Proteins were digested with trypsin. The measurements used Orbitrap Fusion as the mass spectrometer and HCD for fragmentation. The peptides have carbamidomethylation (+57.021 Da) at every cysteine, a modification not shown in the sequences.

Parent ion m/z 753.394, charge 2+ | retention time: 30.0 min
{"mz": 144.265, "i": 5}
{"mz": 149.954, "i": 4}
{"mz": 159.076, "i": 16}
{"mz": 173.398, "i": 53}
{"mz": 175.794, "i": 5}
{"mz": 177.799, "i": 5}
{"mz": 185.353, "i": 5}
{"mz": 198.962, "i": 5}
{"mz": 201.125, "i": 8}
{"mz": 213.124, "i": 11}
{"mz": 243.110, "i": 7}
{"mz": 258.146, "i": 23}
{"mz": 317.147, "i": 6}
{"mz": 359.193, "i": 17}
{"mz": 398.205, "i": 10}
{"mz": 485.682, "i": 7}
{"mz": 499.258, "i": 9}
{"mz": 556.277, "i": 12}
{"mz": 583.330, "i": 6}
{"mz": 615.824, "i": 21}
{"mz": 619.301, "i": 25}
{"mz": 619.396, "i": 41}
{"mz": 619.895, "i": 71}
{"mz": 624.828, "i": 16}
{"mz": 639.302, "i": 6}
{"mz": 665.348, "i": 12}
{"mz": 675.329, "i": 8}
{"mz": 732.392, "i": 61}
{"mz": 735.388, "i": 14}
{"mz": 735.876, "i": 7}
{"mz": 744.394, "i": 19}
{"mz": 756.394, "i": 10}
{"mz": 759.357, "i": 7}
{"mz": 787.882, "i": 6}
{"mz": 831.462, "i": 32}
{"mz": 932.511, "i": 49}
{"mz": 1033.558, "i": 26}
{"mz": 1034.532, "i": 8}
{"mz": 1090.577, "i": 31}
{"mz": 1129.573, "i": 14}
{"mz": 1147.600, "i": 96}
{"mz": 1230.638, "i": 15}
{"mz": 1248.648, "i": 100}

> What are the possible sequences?
SAVTGGTTVLSDEIR (99%)

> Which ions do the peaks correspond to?
1248.648 y12, 1147.600 y11, 732.392 y6, 932.511 y8, 831.462 y7, 1090.577 y10, 1033.558 y9, 619.301 y5, 258.146 b3, 615.824 y12-H2O++, 744.394 p-H2O++, 359.193 b4, 159.076 b2, 624.828 y12++, 1230.638 y12-H2O, 556.277 b7-H2O, 756.394 b9-H2O, 398.205 b5-H2O, 675.329 b8, 201.125 int(VT), 317.147 int(TGGT)

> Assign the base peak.
The ion observed at m/z 1248.648 is y12. It represents the last 12 residues (TGGTTVLSDEIR), charge 1+.

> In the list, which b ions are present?
b2, b3, b4 and b8.